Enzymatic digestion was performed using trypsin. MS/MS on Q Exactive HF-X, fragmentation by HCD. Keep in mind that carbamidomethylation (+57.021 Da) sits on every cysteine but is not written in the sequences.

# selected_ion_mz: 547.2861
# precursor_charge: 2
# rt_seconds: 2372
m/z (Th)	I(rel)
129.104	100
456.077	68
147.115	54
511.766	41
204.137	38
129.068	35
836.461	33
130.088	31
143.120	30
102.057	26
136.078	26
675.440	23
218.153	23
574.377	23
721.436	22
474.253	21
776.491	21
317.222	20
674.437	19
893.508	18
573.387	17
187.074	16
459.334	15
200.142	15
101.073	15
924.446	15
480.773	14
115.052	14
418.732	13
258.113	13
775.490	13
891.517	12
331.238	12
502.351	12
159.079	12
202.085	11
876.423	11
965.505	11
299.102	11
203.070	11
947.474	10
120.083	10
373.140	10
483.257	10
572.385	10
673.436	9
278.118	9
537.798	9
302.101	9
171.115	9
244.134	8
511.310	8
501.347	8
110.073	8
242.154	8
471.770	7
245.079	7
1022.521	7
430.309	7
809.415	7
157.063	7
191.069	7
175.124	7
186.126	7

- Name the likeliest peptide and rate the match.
  1) AGEDFDKLAK - 0.99

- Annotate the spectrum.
  129.10 y1-H2O
147.12 y1
511.77 y9^2
129.07 b2
836.46 y7
130.09 y1-NH3
102.06 imm. E
218.15 y2
721.44 y6
474.25 y8-H2O^2
459.33 y4
200.14 y2-H2O
101.07 a2
418.73 y7^2
258.11 b3
331.24 y3
876.42 b8
965.51 y8
120.08 imm. F
373.14 b4
483.26 y8^2
302.10 internal-GED
1022.52 y9

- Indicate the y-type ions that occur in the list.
  y1, y2, y3, y4, y6, y7, y8 and y9.

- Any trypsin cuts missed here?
  The sequence shows 1: after K7.

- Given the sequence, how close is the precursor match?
  The deviation from the calculated m/z of 547.2798 is +11.4 ppm.

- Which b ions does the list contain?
  b2, b3, b4 and b8.